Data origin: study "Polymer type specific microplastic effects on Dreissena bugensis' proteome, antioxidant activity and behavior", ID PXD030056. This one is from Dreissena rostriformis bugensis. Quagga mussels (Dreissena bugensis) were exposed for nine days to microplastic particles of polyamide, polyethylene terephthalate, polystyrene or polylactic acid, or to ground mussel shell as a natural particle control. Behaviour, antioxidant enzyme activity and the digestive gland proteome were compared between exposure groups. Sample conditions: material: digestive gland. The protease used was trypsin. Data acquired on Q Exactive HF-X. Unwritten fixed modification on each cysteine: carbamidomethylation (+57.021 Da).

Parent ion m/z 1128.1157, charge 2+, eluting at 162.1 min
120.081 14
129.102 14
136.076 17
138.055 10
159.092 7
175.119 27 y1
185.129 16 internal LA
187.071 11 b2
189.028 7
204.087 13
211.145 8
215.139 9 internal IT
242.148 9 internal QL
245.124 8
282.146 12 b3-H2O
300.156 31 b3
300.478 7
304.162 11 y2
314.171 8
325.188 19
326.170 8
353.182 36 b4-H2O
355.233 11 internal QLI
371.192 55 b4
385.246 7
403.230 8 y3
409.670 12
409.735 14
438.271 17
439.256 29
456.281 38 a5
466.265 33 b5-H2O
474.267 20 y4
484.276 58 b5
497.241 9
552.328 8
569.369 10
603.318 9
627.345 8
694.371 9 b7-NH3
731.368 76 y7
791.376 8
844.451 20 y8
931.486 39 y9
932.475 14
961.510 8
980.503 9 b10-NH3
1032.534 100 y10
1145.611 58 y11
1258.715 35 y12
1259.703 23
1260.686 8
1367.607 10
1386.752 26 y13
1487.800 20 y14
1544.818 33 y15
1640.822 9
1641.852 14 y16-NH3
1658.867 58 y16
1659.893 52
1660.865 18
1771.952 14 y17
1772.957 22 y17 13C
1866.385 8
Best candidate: EGLALINGTQLITSLGAEAVER
Conf.: almost certain, 99%
Lower-ranked matches: none
Modifications: none; Molecular formula: C97H167N27O34; Calculated monoisotopic mass: 2254.2169 Da; Mass error: -0.0 ppm; Intensity explained: 69%; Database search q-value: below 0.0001